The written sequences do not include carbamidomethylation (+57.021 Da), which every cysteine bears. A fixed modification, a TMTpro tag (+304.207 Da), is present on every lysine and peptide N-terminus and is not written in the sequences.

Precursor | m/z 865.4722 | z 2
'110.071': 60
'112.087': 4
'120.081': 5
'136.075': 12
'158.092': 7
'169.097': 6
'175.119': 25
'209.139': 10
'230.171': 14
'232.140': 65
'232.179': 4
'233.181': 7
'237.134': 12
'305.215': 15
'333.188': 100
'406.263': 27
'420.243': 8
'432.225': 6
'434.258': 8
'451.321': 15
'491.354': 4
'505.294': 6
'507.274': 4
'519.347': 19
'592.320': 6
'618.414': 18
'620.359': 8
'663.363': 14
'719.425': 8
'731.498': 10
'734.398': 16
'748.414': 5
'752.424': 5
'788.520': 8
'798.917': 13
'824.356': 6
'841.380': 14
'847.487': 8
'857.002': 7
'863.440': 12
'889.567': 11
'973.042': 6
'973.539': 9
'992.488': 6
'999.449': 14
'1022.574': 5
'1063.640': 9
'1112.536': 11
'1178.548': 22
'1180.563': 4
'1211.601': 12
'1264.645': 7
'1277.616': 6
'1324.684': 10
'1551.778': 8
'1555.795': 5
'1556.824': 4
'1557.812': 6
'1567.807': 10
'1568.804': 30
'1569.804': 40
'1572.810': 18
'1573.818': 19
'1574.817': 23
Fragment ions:
mz,ion
175.119,y1
232.140,y2
841.380,y7
999.449,y9
1112.536,y10
1211.601,y11
1324.684,y12
406.263,b1
519.347,b2
618.414,b3
731.498,b4
788.520,b5
889.567,b6
158.092,y1-17
824.356,y7-17
491.354,a2
112.087,immonium R-17
136.075,immonium Y
305.215,intact tag
Suggested sequence: TIVLGTPAYYDGR
Est. probability: 99%
Calculated mass: 1728.9371 Da
Intensity explained: 33%
Bonds covered: 8 of 12
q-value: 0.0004
Taxon: Homo sapiens

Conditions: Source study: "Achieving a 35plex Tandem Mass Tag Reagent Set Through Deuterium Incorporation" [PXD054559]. The sample originates from Homo sapiens. Recorded for this sample: material: cells. Proteolytic enzyme: trypsin. Spectra were acquired by HCD fragmentation.